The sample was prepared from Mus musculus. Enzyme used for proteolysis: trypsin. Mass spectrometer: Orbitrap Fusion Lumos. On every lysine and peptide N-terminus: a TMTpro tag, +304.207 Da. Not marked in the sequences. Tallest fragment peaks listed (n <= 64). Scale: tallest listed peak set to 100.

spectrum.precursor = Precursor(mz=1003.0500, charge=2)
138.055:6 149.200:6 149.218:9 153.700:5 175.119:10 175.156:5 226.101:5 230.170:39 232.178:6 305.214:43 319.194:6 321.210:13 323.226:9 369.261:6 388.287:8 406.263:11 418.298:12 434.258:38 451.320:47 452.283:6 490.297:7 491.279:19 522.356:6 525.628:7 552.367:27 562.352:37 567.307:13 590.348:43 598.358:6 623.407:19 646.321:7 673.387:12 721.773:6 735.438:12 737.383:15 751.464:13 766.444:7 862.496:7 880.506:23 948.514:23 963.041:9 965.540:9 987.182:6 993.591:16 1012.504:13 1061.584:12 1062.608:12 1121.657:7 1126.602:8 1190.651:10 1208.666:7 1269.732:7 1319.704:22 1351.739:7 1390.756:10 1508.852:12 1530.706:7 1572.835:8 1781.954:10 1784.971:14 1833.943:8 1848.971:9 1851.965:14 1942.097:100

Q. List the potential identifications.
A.
1. EGVM(ox)FQIEQATK (confidence 99%)

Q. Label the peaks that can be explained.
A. 305.214 [intact tag], 406.263 [a1+], 434.258 [b1+], 451.320 [y1+], 491.279 [b2+], 552.367 [y2+], 562.352 [a3+], 590.348 [b3+], 623.407 [y3+], 673.387 [b4-CH4SO+], 737.383 [b4+], 751.464 [y4+], 862.496 [y5-H2O+], 880.506 [y5+], 948.514 [b6-CH4SO+], 993.591 [y6+], 1012.504 [b6+], 1121.657 [y7+]